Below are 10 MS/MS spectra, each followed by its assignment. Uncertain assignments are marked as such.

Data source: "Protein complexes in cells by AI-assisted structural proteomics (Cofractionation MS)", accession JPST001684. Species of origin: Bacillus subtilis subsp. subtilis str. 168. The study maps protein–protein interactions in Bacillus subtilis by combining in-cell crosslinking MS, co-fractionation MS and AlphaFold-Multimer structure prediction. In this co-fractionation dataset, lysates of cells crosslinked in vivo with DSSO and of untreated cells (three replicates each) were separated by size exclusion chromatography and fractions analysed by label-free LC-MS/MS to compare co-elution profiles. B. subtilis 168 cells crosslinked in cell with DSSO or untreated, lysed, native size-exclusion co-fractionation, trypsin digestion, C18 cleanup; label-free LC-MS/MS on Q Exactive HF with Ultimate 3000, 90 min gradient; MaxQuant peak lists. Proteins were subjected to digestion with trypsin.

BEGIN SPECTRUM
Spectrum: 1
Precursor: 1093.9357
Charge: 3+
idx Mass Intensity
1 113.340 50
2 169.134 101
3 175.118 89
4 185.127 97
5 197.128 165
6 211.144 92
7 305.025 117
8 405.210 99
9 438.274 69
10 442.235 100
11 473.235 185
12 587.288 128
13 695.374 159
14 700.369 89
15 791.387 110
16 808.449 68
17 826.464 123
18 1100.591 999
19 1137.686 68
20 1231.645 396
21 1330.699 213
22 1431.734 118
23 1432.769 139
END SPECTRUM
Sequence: IALQELSAPLIPVFENITVMPLVGTIDTER
Chance of being right: 90%
Close rivals: n/a
Elemental formula: C149H247N35O45S | Matched intensity: 68% | Backbone bonds with an ion: 8 of 29 | Order taken from the database: I1-A2, L3-A8, P9-I17, V19-M20, P21-V23, G24-D27, T28-E29
Explained peaks: 175.12 is y1, 405.21 is y3, 791.39 is y7, 1100.59 is y10, 1330.70 is y12, 1431.73 is y13, 185.13 is b2, 826.46 is b8, 808.45 is b8-H2O, 169.13 is int(PV-CO), 197.13 is int(PV), 211.14 is int(PL), 473.24 is int(PVFE), 700.37 is int(PVFENI)

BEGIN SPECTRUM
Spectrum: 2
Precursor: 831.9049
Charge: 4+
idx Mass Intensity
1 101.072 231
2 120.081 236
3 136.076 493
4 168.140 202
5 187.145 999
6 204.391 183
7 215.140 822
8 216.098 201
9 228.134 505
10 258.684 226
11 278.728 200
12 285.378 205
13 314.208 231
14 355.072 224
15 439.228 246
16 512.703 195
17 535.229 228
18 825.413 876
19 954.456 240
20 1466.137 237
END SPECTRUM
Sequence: TIVQLFEEQAANTPDHTALQYEGESLTYR
Chance of being right: 60%
Close rivals: n/a
Explained peaks: 439.23 is y3, 825.41 is y7, 954.46 is y8, 215.14 is b2, 314.21 is b3, 187.15 is a2, 216.10 is int(NT), 228.13 is int(VQ), 101.07 is imm Q, 120.08 is imm F, 136.08 is imm Y

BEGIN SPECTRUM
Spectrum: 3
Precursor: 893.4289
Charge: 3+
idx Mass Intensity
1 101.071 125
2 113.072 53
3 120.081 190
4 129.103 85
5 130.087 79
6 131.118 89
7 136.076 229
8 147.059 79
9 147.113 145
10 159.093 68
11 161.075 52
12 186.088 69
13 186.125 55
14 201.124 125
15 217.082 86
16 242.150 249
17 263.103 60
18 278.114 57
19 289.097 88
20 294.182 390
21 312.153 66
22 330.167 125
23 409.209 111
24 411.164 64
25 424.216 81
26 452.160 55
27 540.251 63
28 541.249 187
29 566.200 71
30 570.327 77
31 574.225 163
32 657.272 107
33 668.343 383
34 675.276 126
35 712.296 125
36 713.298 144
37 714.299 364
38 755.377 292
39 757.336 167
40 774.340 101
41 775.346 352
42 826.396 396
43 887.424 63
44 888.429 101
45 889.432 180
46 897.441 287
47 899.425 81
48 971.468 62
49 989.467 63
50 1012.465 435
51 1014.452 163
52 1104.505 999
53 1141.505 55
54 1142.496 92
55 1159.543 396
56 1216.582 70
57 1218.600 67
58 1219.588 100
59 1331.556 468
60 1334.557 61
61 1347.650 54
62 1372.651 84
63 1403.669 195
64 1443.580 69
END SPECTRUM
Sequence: LQAGTVWVNC[+71.0371]YNVFDAASPFGGYK
Chance of being right: 90%
Close rivals: n/a
Explained peaks: 147.11 is y1, 424.22 is y4, 668.34 is y6, 755.38 is y7, 826.40 is y8, 897.44 is y9, 1012.47 is y10, 1159.54 is y11, 1372.65 is y13, 1104.51 is y19++, 242.15 is b2, 570.33 is b6, 129.10 is y1-H2O, 130.09 is y1-NH3, 1142.50 is y11-NH3, 1403.67 is b12-NH3, 887.42 is prec-H2O+++, 201.12 is int(TV), 263.10 is int(FD), 278.11 is int(YN), 289.10 is int(NC[+71.0371]), 452.16 is int(NC[+71.0371]Y), 566.20 is int(NC[+71.0371]YN), 101.07 is imm Q, 120.08 is imm F, 136.08 is imm Y, 159.09 is imm W

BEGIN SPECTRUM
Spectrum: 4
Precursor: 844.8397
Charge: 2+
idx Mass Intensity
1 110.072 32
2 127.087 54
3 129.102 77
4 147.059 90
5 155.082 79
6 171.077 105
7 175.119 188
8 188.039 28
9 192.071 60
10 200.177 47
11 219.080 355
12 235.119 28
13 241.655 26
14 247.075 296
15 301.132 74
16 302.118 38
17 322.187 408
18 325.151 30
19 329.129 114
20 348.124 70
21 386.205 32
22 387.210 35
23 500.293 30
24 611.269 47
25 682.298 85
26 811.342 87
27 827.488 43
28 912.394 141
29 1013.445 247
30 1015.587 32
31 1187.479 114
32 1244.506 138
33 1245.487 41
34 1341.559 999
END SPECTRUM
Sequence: DMTPGC[+71.0371]TTEAC[+71.0371]DFR
Chance of being right: 90%
Close rivals: n/a
Explained peaks: 175.12 is y1, 322.19 is y2, 611.27 is y4, 682.30 is y5, 811.34 is y6, 912.39 is y7, 1013.45 is y8, 1187.48 is y9, 1244.51 is y10, 1341.56 is y11, 247.08 is b2, 348.12 is b3, 219.08 is a2, 127.09 is int(PG-CO), 155.08 is int(PG), 329.13 is int(PGC[+71.0371])

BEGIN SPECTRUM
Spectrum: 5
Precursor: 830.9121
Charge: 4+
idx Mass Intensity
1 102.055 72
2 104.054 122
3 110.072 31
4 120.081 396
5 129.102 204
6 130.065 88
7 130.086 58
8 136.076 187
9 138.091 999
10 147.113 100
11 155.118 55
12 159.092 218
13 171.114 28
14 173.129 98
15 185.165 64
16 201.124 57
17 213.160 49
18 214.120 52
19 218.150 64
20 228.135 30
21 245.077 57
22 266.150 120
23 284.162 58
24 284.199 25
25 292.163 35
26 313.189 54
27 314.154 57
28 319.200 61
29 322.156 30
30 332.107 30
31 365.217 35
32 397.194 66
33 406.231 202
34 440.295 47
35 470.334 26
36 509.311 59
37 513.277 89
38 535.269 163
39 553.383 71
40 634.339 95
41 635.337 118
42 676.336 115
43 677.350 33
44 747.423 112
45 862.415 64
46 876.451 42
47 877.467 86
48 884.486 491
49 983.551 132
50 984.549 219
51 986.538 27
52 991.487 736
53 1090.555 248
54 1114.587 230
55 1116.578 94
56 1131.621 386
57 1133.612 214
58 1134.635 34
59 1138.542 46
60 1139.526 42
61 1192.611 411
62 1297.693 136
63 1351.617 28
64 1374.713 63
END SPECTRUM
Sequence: RAGLDYWEFVNVVYHDSLEELFEAYKK
Chance of being right: 90%
Close rivals: n/a
Elemental formula: C156H222N36O45 | Matched intensity: 21% | Backbone bonds with an ion: 8 of 26 | Order taken from the database: R1-D5, E8-F9, V10-N11, V12-S17, L18-E23, A24-K26
Explained peaks: 147.11 is y1, 509.31 is y4, 635.34 is y10++, 513.28 is b5, 676.34 is b6, 862.42 is b7, 1138.54 is b9, 1351.62 is b11, 129.10 is y1-H2O, 130.09 is y1-NH3, 102.06 is imm E, 110.07 is imm H, 120.08 is imm F, 136.08 is imm Y, 159.09 is imm W

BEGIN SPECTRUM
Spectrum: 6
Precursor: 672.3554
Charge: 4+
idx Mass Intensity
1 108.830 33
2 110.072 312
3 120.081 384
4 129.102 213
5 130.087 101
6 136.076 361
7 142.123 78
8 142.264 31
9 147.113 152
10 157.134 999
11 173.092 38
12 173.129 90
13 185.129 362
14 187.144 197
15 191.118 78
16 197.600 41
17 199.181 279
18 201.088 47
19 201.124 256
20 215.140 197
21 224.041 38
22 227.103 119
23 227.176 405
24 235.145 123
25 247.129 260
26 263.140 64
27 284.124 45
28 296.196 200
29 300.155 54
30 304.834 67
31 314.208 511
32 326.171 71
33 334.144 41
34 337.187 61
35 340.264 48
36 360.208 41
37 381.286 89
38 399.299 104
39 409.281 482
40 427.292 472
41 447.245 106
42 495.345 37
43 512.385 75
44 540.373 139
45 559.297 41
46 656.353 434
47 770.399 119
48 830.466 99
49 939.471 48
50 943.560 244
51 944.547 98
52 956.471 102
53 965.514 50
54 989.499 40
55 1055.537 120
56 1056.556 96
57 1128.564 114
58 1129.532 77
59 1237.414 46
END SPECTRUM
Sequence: ALADLPEVKDTEVHIVWNPPWTR
Chance of being right: 90%
Close rivals: n/a
Elemental formula: C124H188N32O35 | Matched intensity: 28% | Backbone bonds with an ion: 7 of 22 | Order taken from the database: A1-L2, A3-V8, K9-I15, P20-R23
Explained peaks: 559.30 is y4, 656.35 is y5, 770.40 is y6, 956.47 is y7, 1055.54 is y8, 939.47 is y15++, 185.13 is b2, 157.13 is a2, 300.16 is int(LAD), 326.17 is int(DLP), 110.07 is imm H

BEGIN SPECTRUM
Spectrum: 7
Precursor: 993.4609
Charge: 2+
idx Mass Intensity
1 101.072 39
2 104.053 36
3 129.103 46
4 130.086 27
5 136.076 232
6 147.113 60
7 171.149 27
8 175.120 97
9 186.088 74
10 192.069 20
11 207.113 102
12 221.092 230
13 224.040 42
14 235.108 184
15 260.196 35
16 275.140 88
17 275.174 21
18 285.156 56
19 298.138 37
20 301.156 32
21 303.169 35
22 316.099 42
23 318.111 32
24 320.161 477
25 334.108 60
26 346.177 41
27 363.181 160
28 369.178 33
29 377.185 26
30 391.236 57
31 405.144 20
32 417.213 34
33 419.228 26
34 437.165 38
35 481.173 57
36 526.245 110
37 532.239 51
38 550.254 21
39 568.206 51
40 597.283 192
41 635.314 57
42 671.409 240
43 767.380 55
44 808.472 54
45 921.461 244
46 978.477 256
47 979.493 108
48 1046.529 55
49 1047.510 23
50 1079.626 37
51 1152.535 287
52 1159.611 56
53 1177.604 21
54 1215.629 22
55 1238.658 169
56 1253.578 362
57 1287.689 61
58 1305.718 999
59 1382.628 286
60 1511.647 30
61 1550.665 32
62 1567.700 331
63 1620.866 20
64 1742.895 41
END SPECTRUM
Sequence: YGVVGQETC[+71.0371]GPGGIAYGMR
Chance of being right: 90%
Close rivals: n/a
Explained peaks: 175.12 is y1, 363.18 is y3, 526.25 is y4, 597.28 is y5, 767.38 is y7, 921.46 is y9, 978.48 is y10, 1152.54 is y11, 1253.58 is y12, 1382.63 is y13, 1567.70 is y15, 221.09 is b2, 320.16 is b3, 419.23 is b4, 1550.67 is y15-NH3, 391.24 is a4, 186.09 is int(GQ), 207.11 is int(AY-CO), 235.11 is int(AY), 285.16 is int(VGQ), 405.14 is int(ETC[+71.0371]), 101.07 is imm Q, 104.05 is imm M, 136.08 is imm Y

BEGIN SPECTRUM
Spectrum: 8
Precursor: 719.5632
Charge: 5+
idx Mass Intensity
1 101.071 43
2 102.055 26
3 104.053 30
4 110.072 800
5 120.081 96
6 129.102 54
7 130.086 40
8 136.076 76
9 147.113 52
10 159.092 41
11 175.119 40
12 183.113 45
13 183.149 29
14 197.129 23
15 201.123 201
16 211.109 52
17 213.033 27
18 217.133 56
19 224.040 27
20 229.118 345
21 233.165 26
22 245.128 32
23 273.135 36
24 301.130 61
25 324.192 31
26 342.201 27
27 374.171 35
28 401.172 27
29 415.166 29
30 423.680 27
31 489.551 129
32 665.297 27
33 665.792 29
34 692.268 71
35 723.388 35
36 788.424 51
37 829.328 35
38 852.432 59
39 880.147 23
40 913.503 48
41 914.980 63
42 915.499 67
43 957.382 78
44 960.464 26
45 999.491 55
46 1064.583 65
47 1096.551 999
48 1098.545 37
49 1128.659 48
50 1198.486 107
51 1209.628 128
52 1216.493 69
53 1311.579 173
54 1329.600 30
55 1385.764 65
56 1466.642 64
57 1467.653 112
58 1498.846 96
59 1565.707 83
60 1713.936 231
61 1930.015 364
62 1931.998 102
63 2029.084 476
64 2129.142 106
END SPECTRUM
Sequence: HYEFDHQTASLHVVTDSQIQEWILLGTNRR
Chance of being right: 99%
Close rivals: n/a
Elemental formula: C159H241N47O49 | Matched intensity: 59% | Backbone bonds with an ion: 15 of 29 | Order taken from the database: H1-Y2, E3-D5, T8-S10, S17-Q18, Q20-E21, W22-R29
Explained peaks: 175.12 is y1, 1128.66 is y9, 1385.76 is y11, 1498.85 is y12, 1713.94 is y14, 914.98 is y15++, 1930.02 is y16, 2029.08 is y17, 1064.58 is y18++, 1098.55 is y28+++, 301.13 is b2, 692.27 is b5, 829.33 is b6, 415.17 is b6++, 957.38 is b7, 1216.49 is b10, 1329.60 is b11, 665.30 is b11++, 1466.64 is b12, 489.55 is b12+++, 1565.71 is b13, 1198.49 is b10-H2O, 1311.58 is b11-H2O, 273.14 is a2, 183.11 is int(SL-H2O), 201.12 is int(SL), 101.07 is imm Q, 102.06 is imm E, 110.07 is imm H, 120.08 is imm F, 136.08 is imm Y, 159.09 is imm W, 1467.65 is b12 iso1

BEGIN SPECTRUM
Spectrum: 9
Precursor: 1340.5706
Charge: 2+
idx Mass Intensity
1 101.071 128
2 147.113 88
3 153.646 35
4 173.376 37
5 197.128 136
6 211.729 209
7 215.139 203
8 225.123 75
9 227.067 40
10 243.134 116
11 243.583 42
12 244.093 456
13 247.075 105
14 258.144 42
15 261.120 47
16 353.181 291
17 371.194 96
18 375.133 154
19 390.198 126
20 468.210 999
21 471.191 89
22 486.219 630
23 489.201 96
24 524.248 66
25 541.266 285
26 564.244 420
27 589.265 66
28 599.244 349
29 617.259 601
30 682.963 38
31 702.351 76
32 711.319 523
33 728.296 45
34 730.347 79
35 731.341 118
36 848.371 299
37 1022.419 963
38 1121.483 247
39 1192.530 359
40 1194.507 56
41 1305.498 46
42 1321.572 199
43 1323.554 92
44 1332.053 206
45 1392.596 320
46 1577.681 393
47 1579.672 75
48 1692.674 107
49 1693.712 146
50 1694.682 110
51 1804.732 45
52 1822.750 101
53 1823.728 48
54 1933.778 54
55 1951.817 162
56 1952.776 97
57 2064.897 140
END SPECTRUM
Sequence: EIQDMIEEDGQAEAVC[+71.0371]HFC[+71.0371]NEK
Chance of being right: 90%
Close rivals: n/a
Explained peaks: 147.11 is y1, 390.20 is y3, 564.24 is y4, 711.32 is y5, 848.37 is y6, 1022.42 is y7, 1121.48 is y8, 1192.53 is y9, 1321.57 is y10, 1392.60 is y11, 1577.68 is y13, 243.13 is b2, 371.19 is b3, 486.22 is b4, 617.26 is b5, 730.35 is b6, 258.14 is y2-H2O, 1804.73 is y15-NH3, 1933.78 is y16-NH3, 225.12 is b2-H2O, 353.18 is b3-H2O, 468.21 is b4-H2O, 599.24 is b5-H2O, 1951.82 is b17-H2O, 1952.78 is b17-NH3, 215.14 is a2, 589.27 is a5, 702.35 is a6, 1332.05 is prec-NH3++, 244.09 is int(QD), 247.08 is int(DM), 375.13 is int(QDM), 489.20 is int(DMIE), 101.07 is imm Q

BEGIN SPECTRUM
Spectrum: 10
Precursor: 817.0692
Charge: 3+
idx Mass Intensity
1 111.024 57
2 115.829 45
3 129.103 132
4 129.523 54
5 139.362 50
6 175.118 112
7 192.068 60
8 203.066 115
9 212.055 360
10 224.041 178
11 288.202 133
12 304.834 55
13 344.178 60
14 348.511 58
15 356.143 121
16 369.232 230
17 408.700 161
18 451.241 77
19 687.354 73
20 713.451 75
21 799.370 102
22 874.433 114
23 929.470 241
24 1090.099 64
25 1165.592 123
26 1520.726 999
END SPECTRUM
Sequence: LYPELPESKYVC[+71.0371]FYPMDKR
Chance of being right: 50%
Close rivals: n/a
Explained peaks: 175.12 is y1, 1520.73 is y11, 929.47 is b8